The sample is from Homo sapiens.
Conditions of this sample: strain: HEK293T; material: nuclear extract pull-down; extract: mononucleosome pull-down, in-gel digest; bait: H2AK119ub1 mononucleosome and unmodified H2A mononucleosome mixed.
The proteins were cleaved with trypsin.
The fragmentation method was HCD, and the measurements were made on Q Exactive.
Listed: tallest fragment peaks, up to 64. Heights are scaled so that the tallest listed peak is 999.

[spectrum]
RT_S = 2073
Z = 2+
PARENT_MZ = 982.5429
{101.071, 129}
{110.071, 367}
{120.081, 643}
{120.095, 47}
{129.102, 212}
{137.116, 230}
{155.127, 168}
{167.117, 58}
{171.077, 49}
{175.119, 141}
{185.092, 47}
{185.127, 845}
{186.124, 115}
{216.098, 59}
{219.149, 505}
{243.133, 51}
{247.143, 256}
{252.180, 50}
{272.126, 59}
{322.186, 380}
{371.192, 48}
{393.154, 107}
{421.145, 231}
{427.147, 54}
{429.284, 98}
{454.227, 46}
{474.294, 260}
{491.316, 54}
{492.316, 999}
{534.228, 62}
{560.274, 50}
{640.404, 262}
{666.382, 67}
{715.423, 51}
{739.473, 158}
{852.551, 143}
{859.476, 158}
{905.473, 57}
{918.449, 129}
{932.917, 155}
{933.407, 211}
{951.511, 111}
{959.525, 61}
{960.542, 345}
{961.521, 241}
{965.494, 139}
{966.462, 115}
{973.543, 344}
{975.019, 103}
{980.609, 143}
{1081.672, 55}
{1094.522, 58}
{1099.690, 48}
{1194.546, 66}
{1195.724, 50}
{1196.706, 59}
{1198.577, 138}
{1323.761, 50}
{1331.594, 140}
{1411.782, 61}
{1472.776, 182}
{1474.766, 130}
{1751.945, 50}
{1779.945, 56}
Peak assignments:
185.127 y1
492.316 y4
1099.690 y9
859.476 y15++
247.143 b2
966.462 b9
1094.522 b10
1472.776 b13
1779.945 b16
167.117 y1-H2O
491.316 y8-NH3++
1081.672 y9-H2O
1195.724 y10-H2O
1196.706 y10-NH3
1323.761 y11-H2O
1411.782 y12-NH3
219.149 a2
973.543 prec-H2O++
216.098 internal SQ
101.071 immonium Q
120.081 immonium F
Sequence: FVSTTSQNTQLVR(+10)PPIR(+10)
How sure: leaning